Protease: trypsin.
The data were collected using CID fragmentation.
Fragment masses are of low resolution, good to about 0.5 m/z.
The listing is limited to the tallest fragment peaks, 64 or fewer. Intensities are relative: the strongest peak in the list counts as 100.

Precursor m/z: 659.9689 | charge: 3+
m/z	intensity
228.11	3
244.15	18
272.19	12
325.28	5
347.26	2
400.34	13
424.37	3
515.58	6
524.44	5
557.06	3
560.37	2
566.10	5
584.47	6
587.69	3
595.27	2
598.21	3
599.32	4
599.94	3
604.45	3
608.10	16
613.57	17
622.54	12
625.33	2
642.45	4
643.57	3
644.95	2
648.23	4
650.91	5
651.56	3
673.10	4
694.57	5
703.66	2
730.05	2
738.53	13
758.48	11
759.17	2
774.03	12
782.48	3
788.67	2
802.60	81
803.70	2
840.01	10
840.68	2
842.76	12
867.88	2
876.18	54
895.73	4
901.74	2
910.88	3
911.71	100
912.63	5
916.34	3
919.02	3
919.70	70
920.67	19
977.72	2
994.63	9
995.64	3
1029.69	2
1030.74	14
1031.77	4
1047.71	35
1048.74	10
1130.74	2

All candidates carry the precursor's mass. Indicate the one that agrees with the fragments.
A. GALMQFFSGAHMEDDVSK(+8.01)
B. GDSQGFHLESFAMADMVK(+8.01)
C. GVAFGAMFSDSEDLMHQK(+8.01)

GVAFGAMFSDSEDLMHQK(+8.01), candidate C. Ion matches (b and y): 3 for A, 4 for B and 10 for C.

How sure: near certain
Peak identities: 911.71 = y_16(2+), 802.60 = y_14(2+), 876.18 = y_15(2+), 608.10 = y_16(3+), 738.53 = y_12(2+), 774.03 = y_13(2+), 673.10 = y_11(2+), 599.32 = y_10(2+), 228.11 = b_3